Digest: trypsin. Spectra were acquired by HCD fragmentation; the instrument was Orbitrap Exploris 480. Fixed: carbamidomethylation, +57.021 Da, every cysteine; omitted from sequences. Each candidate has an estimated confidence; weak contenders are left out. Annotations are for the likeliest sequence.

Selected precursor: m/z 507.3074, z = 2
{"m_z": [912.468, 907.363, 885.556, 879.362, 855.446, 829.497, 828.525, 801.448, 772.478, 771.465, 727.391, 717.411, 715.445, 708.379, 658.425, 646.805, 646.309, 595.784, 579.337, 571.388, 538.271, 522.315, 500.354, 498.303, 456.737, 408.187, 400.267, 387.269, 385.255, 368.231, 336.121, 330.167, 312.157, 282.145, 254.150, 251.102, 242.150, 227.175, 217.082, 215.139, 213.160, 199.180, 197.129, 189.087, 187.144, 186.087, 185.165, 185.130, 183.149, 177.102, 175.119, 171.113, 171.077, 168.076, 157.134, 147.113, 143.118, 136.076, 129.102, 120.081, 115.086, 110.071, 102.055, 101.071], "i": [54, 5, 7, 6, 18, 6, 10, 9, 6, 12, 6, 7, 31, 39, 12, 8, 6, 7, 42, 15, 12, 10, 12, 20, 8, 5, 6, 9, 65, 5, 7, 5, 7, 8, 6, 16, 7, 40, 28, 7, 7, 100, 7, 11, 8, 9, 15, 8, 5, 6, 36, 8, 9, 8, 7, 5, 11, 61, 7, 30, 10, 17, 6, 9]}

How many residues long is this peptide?
Length: 10 residues.

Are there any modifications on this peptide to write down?
Negative.

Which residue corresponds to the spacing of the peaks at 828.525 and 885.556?
Observed 57.031, residue mass 57.021, matched to glycine (G).

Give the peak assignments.
175.119 y_1; 387.269 y_3; 500.354 y_4; 571.388 y_5; 658.425 y_6; 715.445 y_7; 828.525 y_8; 885.556 y_9; 186.087 b_2; 168.076 b_2-H2O; 282.145 b_3-NH3; 101.071 a_1; 498.303 p-H2O^2

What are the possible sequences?
QGLGSALLVR
Confidence: 0.99
Apparently also in the isolation window: ILTDYGFEGHPLR/3 at m/z 506.59, with 227.175 b_2; 385.255 y_3; 522.315 y_4; 579.337 y_5; 708.379 y_6; 855.446 y_7; 912.468 y_8